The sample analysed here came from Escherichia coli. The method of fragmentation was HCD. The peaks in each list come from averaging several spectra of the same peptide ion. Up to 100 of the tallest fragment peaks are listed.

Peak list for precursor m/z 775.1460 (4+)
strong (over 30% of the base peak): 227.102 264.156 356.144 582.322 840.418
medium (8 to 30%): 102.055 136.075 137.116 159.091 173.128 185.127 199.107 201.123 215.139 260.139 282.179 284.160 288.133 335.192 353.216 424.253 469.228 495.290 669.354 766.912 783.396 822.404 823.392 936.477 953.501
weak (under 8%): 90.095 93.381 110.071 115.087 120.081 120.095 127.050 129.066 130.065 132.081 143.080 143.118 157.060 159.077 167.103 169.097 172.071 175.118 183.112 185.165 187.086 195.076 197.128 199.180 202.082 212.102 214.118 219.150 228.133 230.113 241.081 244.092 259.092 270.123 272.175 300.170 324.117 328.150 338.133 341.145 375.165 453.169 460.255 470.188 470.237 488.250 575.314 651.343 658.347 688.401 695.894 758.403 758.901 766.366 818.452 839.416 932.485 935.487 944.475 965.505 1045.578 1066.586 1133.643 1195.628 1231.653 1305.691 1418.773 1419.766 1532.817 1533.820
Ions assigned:
m/z 159.091: imm W
m/z 783.396: y15-NH3++
m/z 102.055: imm E
m/z 284.160: b3-H2O
m/z 173.128: a2
m/z 201.123: b2
m/z 183.112: b2-H2O
m/z 470.237: b4-H2O
m/z 839.416: y16-H2O++
m/z 488.250: b4
m/z 460.255: a4
m/z 758.901: b13++ iso1
m/z 758.403: b13++
m/z 1305.691: y24++
Assignment: ISTWLELM(+57.02)KADGINPEELLGNSSAAAPR(+57.02)
Certainty: speculative
Could also be: ISTWLELMK(+57.02)ADGINPEELLGNSSAAAPR(+57.02) - speculative